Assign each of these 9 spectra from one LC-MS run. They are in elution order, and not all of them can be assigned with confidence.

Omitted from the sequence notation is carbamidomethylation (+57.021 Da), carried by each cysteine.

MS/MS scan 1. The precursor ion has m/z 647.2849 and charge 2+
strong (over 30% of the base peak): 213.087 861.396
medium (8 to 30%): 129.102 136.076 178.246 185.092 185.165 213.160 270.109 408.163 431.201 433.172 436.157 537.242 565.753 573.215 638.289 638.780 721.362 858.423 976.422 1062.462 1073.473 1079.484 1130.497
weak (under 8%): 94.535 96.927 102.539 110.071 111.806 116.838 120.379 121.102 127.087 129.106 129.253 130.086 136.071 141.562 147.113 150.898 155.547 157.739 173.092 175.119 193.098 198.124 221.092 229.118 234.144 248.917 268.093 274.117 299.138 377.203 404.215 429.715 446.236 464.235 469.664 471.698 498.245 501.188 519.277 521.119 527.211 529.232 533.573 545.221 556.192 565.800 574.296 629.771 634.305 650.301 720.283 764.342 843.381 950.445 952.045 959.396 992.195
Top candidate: YGPDPNGEETSK (firm)
Mods: none | Formula: C54H80N14O23 | Mass error: +2.5 ppm | Observed mass: 1292.555 Da | Specificity: one end was not made by the enzyme
Fragment assignments: 129.102: y1-H2O+, 130.086: y1-NH3+, 136.076: Imm-Y, 147.113: y1+, 185.092: internal PD-CO, 193.098: a2+, 213.087: internal PD, 221.092: b2+, 234.144: y2+, 270.109: internal GPD, 431.201: y8++, 433.172: b4+, 464.235: y4+, 527.211: internal PNGEE, 537.242: y10++, 565.753: y11++, 650.301: y6+, 764.342: y7+, 843.381: y8-H2O+, 861.396: y8+, 959.396: y9-NH3+, 976.422: y9+, 1073.473: y10+, 1130.497: y11+

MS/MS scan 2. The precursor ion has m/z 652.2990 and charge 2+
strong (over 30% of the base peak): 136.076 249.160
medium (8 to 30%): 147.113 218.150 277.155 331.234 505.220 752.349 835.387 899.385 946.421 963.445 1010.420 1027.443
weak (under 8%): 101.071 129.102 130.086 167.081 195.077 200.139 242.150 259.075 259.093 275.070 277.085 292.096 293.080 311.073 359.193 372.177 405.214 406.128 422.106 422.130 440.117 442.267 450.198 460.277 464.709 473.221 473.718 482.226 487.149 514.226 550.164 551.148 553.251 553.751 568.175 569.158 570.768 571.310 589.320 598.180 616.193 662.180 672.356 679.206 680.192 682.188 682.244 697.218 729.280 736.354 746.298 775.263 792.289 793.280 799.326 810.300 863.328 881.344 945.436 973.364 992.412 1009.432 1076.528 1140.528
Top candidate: YIQM(ox)M(diox)EELAK (good)
Mods: oxidation on M4 and dioxidation on M5 | Formula: C55H90N12O20S2 | Mass error: -0.1 ppm | Observed mass: 1302.583 Da
Fragment assignments: 101.071: Imm-Q, 129.102: y1-H2O+, 130.086: y1-NH3+, 136.076: Imm-Y, 147.113: y1+, 200.139: y2-H2O+, 218.150: y2+, 242.150: internal IQ, 249.160: a2+, 259.093: internal EE, 275.070: internal M(diox)E-H2O, 277.155: b2+, 293.080: internal M(diox)E, 311.073: internal M(ox)M(diox), 331.234: y3+, 372.177: internal EEL, 405.214: b3+, 422.106: internal M(ox)M(diox)E-H2O, 440.117: internal M(ox)M(diox)E, 442.267: y4-H2O+, 450.198: y7++, 460.277: y4+, 482.226: y8-CH4SO++, 505.220: y8-H2O++, 514.226: y8++, 568.175: internal QM(ox)M(diox)E, 569.158: internal M(ox)M(diox)EE, 570.768: y9++, 571.310: y5-H2O+, 589.320: y5+, 752.349: y6+, 835.387: y7-CH4SO+, 899.385: y7+, 963.445: y8-CH4SO+, 973.364: b7+, 1009.432: y8-H2O+, 1010.420: y8-NH3+, 1027.443: y8+, 1076.528: y9-CH4SO+, 1140.528: y9+

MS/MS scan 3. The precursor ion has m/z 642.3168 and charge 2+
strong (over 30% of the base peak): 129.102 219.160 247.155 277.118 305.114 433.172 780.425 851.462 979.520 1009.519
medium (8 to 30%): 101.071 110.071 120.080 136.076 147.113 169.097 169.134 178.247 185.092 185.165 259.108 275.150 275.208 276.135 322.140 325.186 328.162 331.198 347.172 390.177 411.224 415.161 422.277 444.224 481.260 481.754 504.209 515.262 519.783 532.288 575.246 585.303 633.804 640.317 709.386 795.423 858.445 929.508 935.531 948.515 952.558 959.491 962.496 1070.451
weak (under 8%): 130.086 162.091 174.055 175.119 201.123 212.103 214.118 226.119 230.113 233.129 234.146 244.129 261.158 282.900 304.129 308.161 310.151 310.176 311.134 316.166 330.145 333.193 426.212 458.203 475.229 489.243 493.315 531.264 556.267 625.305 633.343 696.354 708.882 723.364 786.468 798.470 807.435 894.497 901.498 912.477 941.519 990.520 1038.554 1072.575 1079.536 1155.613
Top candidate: (+26)-DYQAASEAFKK (good)
Mods: an acetaldehyde adduct on the N-terminus | Mass error: -0.2 ppm | Observed mass: 1282.619 Da
Fragment assignments: 101.071: Imm-Q, 120.080: Imm-F, 129.102: y1-H2O+, 130.086: y1-NH3+, 136.076: Imm-Y, 147.113: y1+, 212.103: internal AAS-H2O, 230.113: internal AAS, 275.208: y2+, 277.118: a2+, 305.114: b2+, 415.161: b3-H2O+, 422.277: y3+, 433.172: b3+, 481.260: y9-H2O++, 481.754: y9-NH3++, 493.315: y4+, 504.209: b4+, 575.246: b5+, 633.804: precursor-NH3++, 709.386: y6+, 780.425: y7+, 851.462: y8+, 962.496: y9-NH3+, 979.520: y9+

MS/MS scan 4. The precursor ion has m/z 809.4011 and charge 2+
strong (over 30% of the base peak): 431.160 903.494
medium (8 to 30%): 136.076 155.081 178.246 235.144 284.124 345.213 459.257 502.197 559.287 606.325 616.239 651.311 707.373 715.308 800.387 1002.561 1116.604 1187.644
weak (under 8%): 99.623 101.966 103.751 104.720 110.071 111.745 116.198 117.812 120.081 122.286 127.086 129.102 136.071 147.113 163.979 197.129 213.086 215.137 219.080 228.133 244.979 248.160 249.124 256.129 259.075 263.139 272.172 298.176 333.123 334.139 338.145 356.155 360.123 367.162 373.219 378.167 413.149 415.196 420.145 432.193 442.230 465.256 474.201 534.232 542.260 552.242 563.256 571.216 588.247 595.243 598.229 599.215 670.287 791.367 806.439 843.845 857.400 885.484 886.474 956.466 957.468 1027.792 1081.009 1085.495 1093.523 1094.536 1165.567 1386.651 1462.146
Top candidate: (+26)-AGEM(ox)ANVPVTFNPTK (good)
Mods: an acetaldehyde adduct on the N-terminus and oxidation on M4 | Mass error: +0.5 ppm | Observed mass: 1616.788 Da
Fragment assignments: 120.081: Imm-F, 127.086: a2+, 129.102: y1-H2O+, 147.113: y1+, 155.081: b2+, 197.129: internal VP, 219.080: internal M(ox)A, 248.160: y2+, 249.124: internal TF, 256.129: a3+, 284.124: b3+, 298.176: internal PVT, 333.123: internal M(ox)AN, 345.213: y3+, 367.162: b4-CH4SO+, 413.149: b4-H2O+, 431.160: b4+, 432.193: internal M(ox)ANV, 442.230: y4-NH3+, 459.257: y4+, 474.201: a5+, 502.197: b5+, 552.242: b6-CH4SO+, 559.287: internal PVTFN, 588.247: a6+, 598.229: b6-H2O+, 599.215: b6-NH3+, 606.325: y5+, 616.239: b6+, 651.311: b7-CH4SO+, 707.373: y6+, 715.308: b7+, 806.439: y7+, 885.484: y8-H2O+, 886.474: y8-NH3+, 903.494: y8+, 1002.561: y9+, 1116.604: y10+, 1187.644: y11+

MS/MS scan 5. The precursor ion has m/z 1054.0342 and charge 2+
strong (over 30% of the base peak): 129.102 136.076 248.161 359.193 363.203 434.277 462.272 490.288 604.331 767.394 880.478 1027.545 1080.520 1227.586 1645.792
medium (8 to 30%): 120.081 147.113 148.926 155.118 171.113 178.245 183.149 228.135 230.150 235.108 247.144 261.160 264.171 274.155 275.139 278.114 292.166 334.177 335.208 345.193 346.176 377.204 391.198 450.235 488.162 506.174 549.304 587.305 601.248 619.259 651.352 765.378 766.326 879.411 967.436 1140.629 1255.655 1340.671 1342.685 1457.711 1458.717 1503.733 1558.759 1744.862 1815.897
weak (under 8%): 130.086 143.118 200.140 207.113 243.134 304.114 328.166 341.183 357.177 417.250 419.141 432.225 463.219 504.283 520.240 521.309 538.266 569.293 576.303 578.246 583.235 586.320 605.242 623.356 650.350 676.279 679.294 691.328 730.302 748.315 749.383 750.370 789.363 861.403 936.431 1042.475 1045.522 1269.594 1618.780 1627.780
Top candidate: KYAVSTDSDIFLYNLETK (firm)
Mods: none | Formula: C96H147N21O32 | Mass error: +0.8 ppm | Observed mass: 2106.054 Da | Specificity: one end was not made by the enzyme
Fragment assignments: 120.081: Imm-F, 129.102: y1-H2O+, 130.086: y1-NH3+, 136.076: Imm-Y, 143.118: internal AV-CO, 147.113: y1+, 171.113: internal AV, 200.140: internal NL-CO, 207.113: internal YA-CO, 228.135: internal NL, 230.150: y2-H2O+, 235.108: internal YA, 243.134: internal LE, 248.161: y2+, 261.160: internal IF, 264.171: a2+, 274.155: b2-H2O+, 275.139: b2-NH3+, 278.114: internal YN, 292.166: b2+, 304.114: internal STD, 334.177: internal YAV, 335.208: a3+, 345.193: b3-H2O+, 346.176: b3-NH3+, 357.177: internal NLE, 359.193: y3-H2O+, 363.203: b3+, 377.204: y3+, 391.198: internal LYN, 419.141: internal TDSD, 434.277: a4+, 462.272: b4+, 463.219: internal SDIF, 490.288: y4+, 504.283: internal LYNL, 520.240: internal YNLE, 521.309: a5+, 538.266: internal FLYN, 549.304: b5+, 586.320: y5-H2O+, 587.305: y5-NH3+, 604.331: y5+, 650.350: b6+, 749.383: y6-H2O+, 750.370: y6-NH3+, 765.378: b7+, 767.394: y6+, 880.478: y7+, 967.436: b9+, 1027.545: y8+, 1045.522: precursor-NH3++, 1080.520: b10+, 1140.629: y9+, 1227.586: b11+, 1255.655: y10+, 1340.671: b12+, 1342.685: y11+, 1457.711: y12+, 1458.717: y12+ isotope, 1503.733: b13+, 1558.759: y13+, 1627.780: y14-H2O+, 1645.792: y14+, 1744.862: y15+, 1815.897: y16+

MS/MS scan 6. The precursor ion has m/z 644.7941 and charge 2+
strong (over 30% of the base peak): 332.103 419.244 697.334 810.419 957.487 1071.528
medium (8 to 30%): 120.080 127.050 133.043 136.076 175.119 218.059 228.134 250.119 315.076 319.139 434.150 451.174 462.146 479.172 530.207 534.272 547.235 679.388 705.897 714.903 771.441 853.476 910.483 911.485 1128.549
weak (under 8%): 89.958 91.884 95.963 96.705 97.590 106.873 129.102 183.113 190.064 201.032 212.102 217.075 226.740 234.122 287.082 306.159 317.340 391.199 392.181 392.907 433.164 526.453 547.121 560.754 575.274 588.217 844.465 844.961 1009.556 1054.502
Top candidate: CGNFIYDLMR (firm)
Mods: only the fixed ones | Formula: C56H85N15O16S2 | Mass error: -0.3 ppm | Observed mass: 1287.574 Da | Specificity: one end was not made by the enzyme
Fragment assignments: 120.080: Imm-F, 133.043: a1+, 136.076: Imm-Y, 175.119: y1+, 190.064: a2+, 218.059: b2+, 306.159: y2+, 315.076: b3-NH3+, 319.139: internal GNF, 332.103: b3+, 392.181: internal IYD, 419.244: y3+, 451.174: a4+, 462.146: b4-NH3+, 479.172: b4+, 534.272: y4+, 697.334: y5+, 810.419: y6+, 957.487: y7+, 1054.502: y8-NH3+, 1071.528: y8+, 1128.549: y9+

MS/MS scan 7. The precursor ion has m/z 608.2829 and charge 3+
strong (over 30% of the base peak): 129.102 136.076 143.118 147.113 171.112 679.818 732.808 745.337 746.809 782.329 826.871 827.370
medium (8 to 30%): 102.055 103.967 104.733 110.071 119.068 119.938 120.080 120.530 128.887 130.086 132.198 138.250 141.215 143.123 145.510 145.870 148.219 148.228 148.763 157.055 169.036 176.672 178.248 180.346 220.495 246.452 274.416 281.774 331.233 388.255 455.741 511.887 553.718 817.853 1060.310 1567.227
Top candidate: GLYMAAGAAFDSGIEAIK with a calcium ion in place of two protons (+37.947 Da) (unlocalised) (tentative)
Observed mass: 1821.827 Da
Fragment assignments: 102.055: Imm-E, 120.080: Imm-F, 129.102: y1-H2O+, 130.086: y1-NH3+, 136.076: Imm-Y, 143.118: a2+, 147.113: y1+, 171.112: b2+, 331.233: y3+, 679.818: y14++, 745.337: y15++, 826.871: y16++, 827.370: y16++ isotope

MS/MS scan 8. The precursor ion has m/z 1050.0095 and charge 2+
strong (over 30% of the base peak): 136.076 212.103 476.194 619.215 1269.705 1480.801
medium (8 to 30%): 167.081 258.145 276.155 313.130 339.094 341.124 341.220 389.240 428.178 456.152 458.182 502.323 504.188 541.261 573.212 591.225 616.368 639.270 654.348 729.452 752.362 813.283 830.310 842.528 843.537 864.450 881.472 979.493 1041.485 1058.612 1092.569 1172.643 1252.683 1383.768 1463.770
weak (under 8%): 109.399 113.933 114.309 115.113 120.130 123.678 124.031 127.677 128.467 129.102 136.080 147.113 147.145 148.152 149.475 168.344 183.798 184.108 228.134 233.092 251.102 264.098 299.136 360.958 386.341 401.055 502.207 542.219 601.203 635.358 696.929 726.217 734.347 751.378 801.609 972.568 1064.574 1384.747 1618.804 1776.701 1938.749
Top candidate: YN(-nh3)GWDPNPNSEILNLLEK (fair)
Observed mass: 2098.004 Da
Fragment assignments: 129.102: y1-H2O+, 136.076: Imm-Y, 147.113: y1+, 184.108: internal PN-CO, 212.103: internal PN, 228.134: internal LN, 233.092: a2+, 258.145: y2-H2O+, 276.155: y2+, 299.136: internal PNS, 341.124: internal N(-nh3)GW, 341.220: internal ILN, 389.240: y3+, 428.178: internal PNSE, 456.152: internal N(-nh3)GWD, 476.194: a4+, 502.323: y4+, 504.188: b4+, 541.261: internal PNSEI, 601.203: b5-H2O+, 616.368: y5+, 619.215: b5+, 635.358: y11++, 639.270: internal PNPNSE, 654.348: internal PNSEIL, 729.452: y6+, 813.283: b7-NH3+, 830.310: b7+, 842.528: y7+, 1041.485: precursor-NH3++, 1058.612: y9+, 1172.643: y10+, 1252.683: y11-NH3+, 1269.705: y11+, 1463.770: y13-NH3+, 1480.801: y13+

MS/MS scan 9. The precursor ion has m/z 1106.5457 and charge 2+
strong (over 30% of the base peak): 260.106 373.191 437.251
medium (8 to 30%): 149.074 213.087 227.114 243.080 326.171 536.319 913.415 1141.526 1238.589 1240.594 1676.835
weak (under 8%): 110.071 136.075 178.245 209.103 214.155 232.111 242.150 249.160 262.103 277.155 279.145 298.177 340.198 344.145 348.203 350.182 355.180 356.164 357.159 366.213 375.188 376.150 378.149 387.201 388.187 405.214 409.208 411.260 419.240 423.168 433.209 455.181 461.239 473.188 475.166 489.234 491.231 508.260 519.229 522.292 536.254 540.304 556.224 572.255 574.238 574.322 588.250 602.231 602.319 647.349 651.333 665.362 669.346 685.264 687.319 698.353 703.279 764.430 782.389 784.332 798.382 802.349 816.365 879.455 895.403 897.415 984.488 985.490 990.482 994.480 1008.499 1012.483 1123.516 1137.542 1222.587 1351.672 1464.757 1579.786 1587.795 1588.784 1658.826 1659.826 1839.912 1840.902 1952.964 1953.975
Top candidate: MQLYPDILTEEDVEVPIHA (firm)
Mods: none | Formula: C99H154N22O33S | Mass error: -0.0 ppm | Observed mass: 2211.077 Da | Specificity: one end was not made by the enzyme
Fragment assignments: 110.071: Imm-H, 136.075: Imm-Y, 209.103: y2-H2O+, 213.087: internal PD, 214.155: internal QL-CO, 227.114: y2+, 232.111: a2+, 242.150: internal QL, 243.080: b2-NH3+, 249.160: internal LY-CO, 260.106: b2+, 277.155: internal LY, 326.171: internal PDI, 340.198: y3+, 344.145: internal EDV, 348.203: internal PIH, 355.180: b3-H2O+, 356.164: b3-NH3+, 373.191: b3+, 376.150: internal YPD, 405.214: internal QLY, 419.240: y4-H2O+, 437.251: y4+, 473.188: internal EEDV, 475.166: internal TEED, 489.234: internal LYPD, 508.260: a4+, 519.229: b4-NH3+, 536.254: b4+, 536.319: y5+, 540.304: internal PDILT, 647.349: y6-H2O+, 665.362: y6+, 669.346: internal PDILTE, 764.430: y7+, 879.455: y8+, 990.482: y9-H2O+, 1008.499: y9+, 1137.542: y10+, 1238.589: y11+, 1351.672: y12+, 1464.757: y13+, 1579.786: y14+, 1658.826: y15-H2O+, 1659.826: y15-H2O+ isotope, 1676.835: y15+, 1839.912: y16+, 1840.902: y16+ isotope

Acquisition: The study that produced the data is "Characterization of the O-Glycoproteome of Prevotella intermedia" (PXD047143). The sample was prepared from Prevotella intermedia ATCC 25611 = DSM 20706. Enzyme used for proteolysis: trypsin. Instrument = Orbitrap Fusion Lumos.